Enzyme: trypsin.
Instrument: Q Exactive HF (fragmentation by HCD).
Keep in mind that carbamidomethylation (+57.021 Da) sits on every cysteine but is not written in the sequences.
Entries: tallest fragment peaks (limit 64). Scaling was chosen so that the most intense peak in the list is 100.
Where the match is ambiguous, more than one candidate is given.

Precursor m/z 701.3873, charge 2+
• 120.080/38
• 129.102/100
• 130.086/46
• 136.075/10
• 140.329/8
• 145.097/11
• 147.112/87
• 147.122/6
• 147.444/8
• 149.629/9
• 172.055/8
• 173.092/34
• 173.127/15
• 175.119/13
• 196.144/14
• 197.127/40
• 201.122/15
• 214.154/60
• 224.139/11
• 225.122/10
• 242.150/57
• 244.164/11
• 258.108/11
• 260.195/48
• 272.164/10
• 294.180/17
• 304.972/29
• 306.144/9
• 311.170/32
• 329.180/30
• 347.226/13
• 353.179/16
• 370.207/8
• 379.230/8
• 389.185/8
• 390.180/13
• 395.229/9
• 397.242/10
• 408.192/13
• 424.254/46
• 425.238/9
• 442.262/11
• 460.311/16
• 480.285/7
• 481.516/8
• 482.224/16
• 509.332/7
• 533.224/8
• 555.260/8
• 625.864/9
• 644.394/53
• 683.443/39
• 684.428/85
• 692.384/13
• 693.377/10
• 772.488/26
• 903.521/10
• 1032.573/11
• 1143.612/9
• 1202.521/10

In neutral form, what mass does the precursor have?
1400.760 Da. Working: subtract the proton mass 1.00728 from the m/z, then multiply by 2.

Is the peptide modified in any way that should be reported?
The answer is no.

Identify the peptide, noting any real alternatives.
QLQEMKPTVSLK
Confidence: confident

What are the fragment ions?
129.102 (y1-H2O), 130.086 (y1-NH3), 147.112 (y1), 214.154 (a2), 224.139 (b2-H2O), 225.122 (b2-NH3), 242.150 (b2), 260.195 (y2), 347.226 (y3), 353.179 (b3-NH3), 370.207 (b3), 389.185 (int. EMK), 482.224 (b4-NH3), 644.394 (y6), 692.384 (precursor-H2O++), 772.488 (y7), 903.521 (y8), 1032.573 (y9)

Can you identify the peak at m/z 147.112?
Identity of m/z 147.112: y1 - the last residue (K), charge 1+.